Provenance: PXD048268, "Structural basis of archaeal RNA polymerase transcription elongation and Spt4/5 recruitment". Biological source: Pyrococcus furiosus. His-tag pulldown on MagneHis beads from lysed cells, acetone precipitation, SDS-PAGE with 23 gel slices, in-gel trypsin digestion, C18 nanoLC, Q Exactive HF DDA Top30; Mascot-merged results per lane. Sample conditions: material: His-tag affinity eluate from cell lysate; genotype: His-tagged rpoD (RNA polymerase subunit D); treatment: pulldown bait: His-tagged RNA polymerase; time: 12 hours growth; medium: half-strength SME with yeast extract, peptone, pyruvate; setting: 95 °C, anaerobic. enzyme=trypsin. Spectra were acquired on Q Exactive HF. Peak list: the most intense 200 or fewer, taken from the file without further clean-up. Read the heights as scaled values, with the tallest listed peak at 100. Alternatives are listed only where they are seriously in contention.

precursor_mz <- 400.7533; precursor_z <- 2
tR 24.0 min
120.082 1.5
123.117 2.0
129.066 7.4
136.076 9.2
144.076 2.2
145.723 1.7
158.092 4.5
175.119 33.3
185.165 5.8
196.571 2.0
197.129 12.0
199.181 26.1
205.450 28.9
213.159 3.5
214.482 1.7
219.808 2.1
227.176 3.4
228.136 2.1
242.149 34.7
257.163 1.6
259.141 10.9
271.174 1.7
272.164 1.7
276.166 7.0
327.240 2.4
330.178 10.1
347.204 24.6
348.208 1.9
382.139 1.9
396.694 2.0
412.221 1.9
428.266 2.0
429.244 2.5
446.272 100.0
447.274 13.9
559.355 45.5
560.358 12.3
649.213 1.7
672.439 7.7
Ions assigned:
m/z 129.066: b2
m/z 158.092: y1-NH3
m/z 175.119: y1
m/z 185.165: internal-IV-CO
m/z 199.181: internal-LI-CO
m/z 213.159: internal-IV
m/z 227.176: internal-LI
m/z 242.149: b3
m/z 259.141: y2-NH3
m/z 271.174: y5-H2O++
m/z 276.166: y2
m/z 330.178: y3-NH3
m/z 347.204: y3
m/z 348.208: y3 M+1
m/z 428.266: y4-H2O
m/z 429.244: y4-NH3
m/z 446.272: y4
m/z 447.274: y4 M+1
m/z 559.355: y5
m/z 560.358: y5 M+1
m/z 672.439: y6
Sequence: GALIVATR
Reliability: very high, 99%
Molecular formula: C35H65N11O10; Precursor mass error: +0.6 ppm; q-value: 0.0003; Source protein: nicotinamidase (PFDSM3638_05535, A0A5C0XVE1); Residues: 44-51; Measured neutral mass: 799.492 Da; Residues whose order the peaks leave open: G1-A2